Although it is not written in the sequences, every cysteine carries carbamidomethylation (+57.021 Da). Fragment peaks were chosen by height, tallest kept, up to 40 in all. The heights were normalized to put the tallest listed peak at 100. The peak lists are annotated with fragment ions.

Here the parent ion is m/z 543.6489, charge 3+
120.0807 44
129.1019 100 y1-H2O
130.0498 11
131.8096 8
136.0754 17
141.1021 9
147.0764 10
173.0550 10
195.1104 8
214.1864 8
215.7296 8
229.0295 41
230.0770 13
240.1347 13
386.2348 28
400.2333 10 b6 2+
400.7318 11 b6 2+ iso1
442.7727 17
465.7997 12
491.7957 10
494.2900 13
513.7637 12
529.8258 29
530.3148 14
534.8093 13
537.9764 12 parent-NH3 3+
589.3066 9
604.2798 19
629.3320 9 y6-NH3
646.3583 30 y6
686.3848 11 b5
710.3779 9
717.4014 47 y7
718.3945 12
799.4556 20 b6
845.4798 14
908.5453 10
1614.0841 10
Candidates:
1) KRWSQLLANSAARK - 0.90
Modifications: none | Elemental formula: C71H121N25O19 | Monoisotopic mass: 1627.9271 Da | Precursor mass error: -1.3 ppm | Backbone bonds with an ion: 4 of 13 | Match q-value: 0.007 | Source protein: Spectrin alpha chain, non-erythrocytic 1 (SPTAN1, Q13813) | Location: 2063-2076 | Taxon: Homo sapiens

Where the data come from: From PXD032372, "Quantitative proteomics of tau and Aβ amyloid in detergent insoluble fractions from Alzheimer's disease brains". The biological material was derived from Homo sapiens. The sample: material: frontal cortex; clinical group: Alzheimer's disease. Digestion protease: Lys-N. Spectra from Orbitrap Eclipse, fragmentation method HCD.